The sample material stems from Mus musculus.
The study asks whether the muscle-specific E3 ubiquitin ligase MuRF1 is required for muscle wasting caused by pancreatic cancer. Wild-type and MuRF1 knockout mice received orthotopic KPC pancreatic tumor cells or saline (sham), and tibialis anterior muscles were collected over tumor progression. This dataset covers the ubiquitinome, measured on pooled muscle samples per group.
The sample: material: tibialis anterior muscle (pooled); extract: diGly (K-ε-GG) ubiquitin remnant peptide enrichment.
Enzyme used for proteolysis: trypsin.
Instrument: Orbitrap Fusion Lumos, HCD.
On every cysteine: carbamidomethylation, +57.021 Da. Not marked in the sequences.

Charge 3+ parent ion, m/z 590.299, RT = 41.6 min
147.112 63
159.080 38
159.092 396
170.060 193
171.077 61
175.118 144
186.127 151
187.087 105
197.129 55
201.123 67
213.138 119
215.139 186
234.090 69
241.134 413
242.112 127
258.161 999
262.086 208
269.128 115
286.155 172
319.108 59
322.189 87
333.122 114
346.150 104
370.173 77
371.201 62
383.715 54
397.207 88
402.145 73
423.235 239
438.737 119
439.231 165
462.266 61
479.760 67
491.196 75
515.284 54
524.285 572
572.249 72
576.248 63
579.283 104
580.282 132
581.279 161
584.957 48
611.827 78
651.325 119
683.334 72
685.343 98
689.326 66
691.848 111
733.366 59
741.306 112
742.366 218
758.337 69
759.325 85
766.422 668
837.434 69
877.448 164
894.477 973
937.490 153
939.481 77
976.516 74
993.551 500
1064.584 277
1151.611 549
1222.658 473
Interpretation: WVTCASAVQK(+114.04)TTFR [99%]
PTMs: a diglycine remnant of ubiquitin on K10; Chemical formula: C77H121N23O23S; Explained intensity: 69%; Cleavages seen: 12 of 13; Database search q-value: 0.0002; From protein: Titin (Ttn, A2ASS6); Organism: Mus musculus; Precursor neutral mass: 1767.875 Da; Order taken from the database: W1-V2
Peak identities:
m/z 159.092: imm. W
m/z 175.118: y1+
m/z 201.123: internal VT
m/z 234.090: internal TC-CO
m/z 258.161: a2+
m/z 262.086: internal TC
m/z 286.155: b2+
m/z 319.108: internal CAS
m/z 322.189: y2+
m/z 333.122: internal TCA
m/z 371.201: internal QK(+114.04)
m/z 383.715: y5++
m/z 423.235: y3+
m/z 438.737: y6-H2O++
m/z 439.231: y6-NH3++
m/z 524.285: y4+
m/z 611.827: y10++
m/z 683.334: y11-NH3++
m/z 691.848: y11++
m/z 733.366: y12-H2O++
m/z 742.366: y12++
m/z 758.337: b7-H2O+
m/z 766.422: y5+
m/z 877.448: y6-NH3+
m/z 894.477: y6+
m/z 976.516: y7-NH3+
m/z 993.551: y7+
m/z 1064.584: y8+
m/z 1151.611: y9+
m/z 1222.658: y10+